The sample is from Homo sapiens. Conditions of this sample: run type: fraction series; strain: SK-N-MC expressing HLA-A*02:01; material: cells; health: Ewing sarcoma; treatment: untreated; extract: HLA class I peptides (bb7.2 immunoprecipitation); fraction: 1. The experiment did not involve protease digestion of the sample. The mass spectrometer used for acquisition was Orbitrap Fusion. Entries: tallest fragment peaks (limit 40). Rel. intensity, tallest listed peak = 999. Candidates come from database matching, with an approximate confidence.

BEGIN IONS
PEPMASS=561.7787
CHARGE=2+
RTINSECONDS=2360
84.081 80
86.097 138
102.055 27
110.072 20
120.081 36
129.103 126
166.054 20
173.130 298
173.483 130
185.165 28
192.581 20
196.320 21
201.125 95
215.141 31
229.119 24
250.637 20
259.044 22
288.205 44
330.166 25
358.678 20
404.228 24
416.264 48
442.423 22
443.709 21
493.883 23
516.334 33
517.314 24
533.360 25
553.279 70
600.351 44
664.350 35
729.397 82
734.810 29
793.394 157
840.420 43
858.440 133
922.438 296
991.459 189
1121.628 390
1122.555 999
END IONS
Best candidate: SLEEM[Oxidation]TQRL
Assignment confidence: 0.99
Runners-up: -
PTMs: oxidation on M5 | Formula: C45H79N13O18S | Calculated monoisotopic mass: 1121.5387 Da | Precursor error: +3.7 ppm | Cleavages seen: 7 of 8 | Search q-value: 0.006 | Protein match: Microtubule-actin cross-linking factor 1, isoforms 1/2/3/4/5 (MACF1, Q9UPN3) | Species: Homo sapiens | Observed mass: 1121.543 Da
Fragment annotation:
p 1122.555
a2 173.130
y7 922.438
b8 991.459
y6 793.394
imm(L/I) 86.097
y7-CH4SO 858.440
b2 201.125
y6-CH4SO 729.397
y3 416.264
y2 288.205
y5-CH4SO 600.351
y5 664.350
imm(E) 102.055
b3 330.166
y4 517.314